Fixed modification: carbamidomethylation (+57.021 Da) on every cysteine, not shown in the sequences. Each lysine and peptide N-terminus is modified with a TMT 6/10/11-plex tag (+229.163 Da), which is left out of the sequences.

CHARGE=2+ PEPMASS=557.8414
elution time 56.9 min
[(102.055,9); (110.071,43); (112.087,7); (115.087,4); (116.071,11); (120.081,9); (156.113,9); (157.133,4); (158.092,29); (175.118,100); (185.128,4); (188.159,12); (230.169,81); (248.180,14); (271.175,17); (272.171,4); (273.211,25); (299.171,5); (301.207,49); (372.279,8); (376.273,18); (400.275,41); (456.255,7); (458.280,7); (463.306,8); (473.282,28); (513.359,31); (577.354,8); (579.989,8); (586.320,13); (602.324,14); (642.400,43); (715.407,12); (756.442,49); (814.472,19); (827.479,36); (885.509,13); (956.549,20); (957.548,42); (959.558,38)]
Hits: {"AVLENALR": "firm"}
Modifications: only the fixed ones; Theoretical neutral mass: 1113.6709 Da; Precursor error: -2.4 ppm; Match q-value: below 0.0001; Source protein: Ubiquitin recognition factor in ER-associated degradation protein 1 (Ufd1, P70362); Organism: Mus musculus; Observed mass: 1113.668 Da
Fragment annotation:
[(102.055,9) imm(E); (110.071,43) unassigned; (112.087,7) imm(R-17); (115.087,4) unassigned; (116.071,11) unassigned; (120.081,9) unassigned; (156.113,9) unassigned; (157.133,4) int. AL-28; (158.092,29) y1-17; (175.118,100) y1; (185.128,4) int. AL; (188.159,12) unassigned; (230.169,81) tag ion; (248.180,14) unassigned; (271.175,17) y2-17; (272.171,4) unassigned; (273.211,25) a1; (299.171,5) int. NAL; (301.207,49) b1; (372.279,8) a2; (376.273,18) unassigned; (400.275,41) b2; (456.255,7) y4-17; (458.280,7) unassigned; (463.306,8) unassigned; (473.282,28) y4; (513.359,31) b3; (577.354,8) unassigned; (579.989,8) unassigned; (586.320,13) unassigned; (602.324,14) y5; (642.400,43) b4; (715.407,12) y6; (756.442,49) b5; (814.472,19) y7; (827.479,36) b6; (885.509,13) unassigned; (956.549,20) unassigned; (957.548,42) unassigned; (959.558,38) unassigned]

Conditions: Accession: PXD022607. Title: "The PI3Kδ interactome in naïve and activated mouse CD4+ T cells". Sample organism: Mus musculus. Recorded for this sample: material: CD4+ T cell blasts; extract: streptavidin affinity purification; mixed: p110δ-AviTag vs control pull-down, unstimulated vs TCR-stimulated. Proteins were subjected to digestion with trypsin. Instrument: Q Exactive Plus; fragmentation: HCD.